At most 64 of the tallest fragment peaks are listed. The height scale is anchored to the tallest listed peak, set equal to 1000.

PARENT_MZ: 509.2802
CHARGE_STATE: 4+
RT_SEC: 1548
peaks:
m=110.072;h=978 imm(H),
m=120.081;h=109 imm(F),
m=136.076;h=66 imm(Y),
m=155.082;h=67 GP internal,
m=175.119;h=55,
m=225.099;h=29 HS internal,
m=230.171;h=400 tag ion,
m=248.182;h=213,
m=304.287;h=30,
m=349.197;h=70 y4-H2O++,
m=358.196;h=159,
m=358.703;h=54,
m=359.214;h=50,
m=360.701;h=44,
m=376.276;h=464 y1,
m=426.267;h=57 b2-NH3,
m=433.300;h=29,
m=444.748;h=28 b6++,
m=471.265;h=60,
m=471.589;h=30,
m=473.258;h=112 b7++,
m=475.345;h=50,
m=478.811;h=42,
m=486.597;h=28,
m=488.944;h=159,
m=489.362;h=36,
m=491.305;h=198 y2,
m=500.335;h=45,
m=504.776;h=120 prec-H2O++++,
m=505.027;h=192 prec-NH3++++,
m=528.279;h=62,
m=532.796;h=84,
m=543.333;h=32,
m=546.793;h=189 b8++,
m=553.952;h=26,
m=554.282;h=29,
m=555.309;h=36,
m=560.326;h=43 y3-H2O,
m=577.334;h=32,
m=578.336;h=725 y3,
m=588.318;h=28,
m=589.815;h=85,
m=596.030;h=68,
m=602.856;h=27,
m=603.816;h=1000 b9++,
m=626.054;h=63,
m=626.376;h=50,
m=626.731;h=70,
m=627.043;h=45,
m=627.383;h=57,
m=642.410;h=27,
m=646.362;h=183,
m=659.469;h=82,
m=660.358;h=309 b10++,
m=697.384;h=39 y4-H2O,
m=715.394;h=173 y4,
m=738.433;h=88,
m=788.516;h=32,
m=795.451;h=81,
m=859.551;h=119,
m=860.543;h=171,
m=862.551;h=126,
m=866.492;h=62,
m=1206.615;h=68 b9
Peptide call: [+229.1629]-RGPQGYGFNLHSDK[+229.1629] (secure, 99%)
Mods: a TMT 6/10/11-plex tag on the N-terminus and a TMT 6/10/11-plex tag on K14 | Chemical formula: C85[13C]8H142N24[15N]2O25 | Theoretical neutral mass: 2033.0849 Da | Mass error: +3.4 ppm | Intensity explained: 66% | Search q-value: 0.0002 | Taxon: Rattus norvegicus | Order not shown by the fragments: R1-Y6

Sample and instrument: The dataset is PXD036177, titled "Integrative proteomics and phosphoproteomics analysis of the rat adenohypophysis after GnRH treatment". Sample from Rattus norvegicus. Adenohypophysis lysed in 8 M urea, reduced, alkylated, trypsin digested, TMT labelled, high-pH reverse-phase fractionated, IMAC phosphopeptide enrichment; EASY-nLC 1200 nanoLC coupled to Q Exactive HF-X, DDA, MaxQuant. Conditions of this sample: material: adenohypophysis; multiplexed conditions: negative control and GnRH (gonadorelin) treated. Proteins were proteolysed with trypsin. Fragmentation | HCD.